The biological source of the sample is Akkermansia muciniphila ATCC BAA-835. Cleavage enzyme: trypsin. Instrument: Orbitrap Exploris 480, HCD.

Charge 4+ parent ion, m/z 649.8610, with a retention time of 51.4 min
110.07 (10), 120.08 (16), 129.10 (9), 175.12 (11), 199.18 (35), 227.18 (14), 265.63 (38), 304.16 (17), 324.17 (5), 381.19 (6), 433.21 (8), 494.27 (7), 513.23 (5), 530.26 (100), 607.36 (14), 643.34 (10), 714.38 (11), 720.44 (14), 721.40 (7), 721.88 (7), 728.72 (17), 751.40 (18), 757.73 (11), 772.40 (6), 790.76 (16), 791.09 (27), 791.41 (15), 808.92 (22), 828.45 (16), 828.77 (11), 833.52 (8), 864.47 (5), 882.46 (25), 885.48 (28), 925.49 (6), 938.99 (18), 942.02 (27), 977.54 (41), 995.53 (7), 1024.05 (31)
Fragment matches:
110.07: Imm-H
120.08: Imm-F
175.12: y1
199.18: a2
227.18: b2
265.63: y4++
304.16: y2
324.17: int(VSH)
381.19: int(VSHG)
433.21: y3
513.23: y4-NH3
530.26: y4
607.36: b6
643.34: y5
714.38: y6
720.44: b7
728.72: y18+++
751.40: y12++
757.73: y19+++
790.76: y20+++
791.09: y20+++ iso1
808.92: y13++
828.45: y21+++
833.52: b8
882.46: y14++
885.48: b15++
938.99: y15++
942.02: b16++
977.54: b17++
995.53: y16++
1024.05: y17++
Possible sequences:
  IIVSHGILFDFLREELALPEER (prob. 0.99)
Modified residues: none
Intensity explained: 90%
Bonds covered: 17 of 21
Source protein: Transcriptional regulator MntR (Amuc_0246, B2UME0)
Position in protein: 75-96
Protein's organism: Akkermansia muciniphila
Precursor neutral mass: 2595.415 Da
Order taken from the database: F11-E15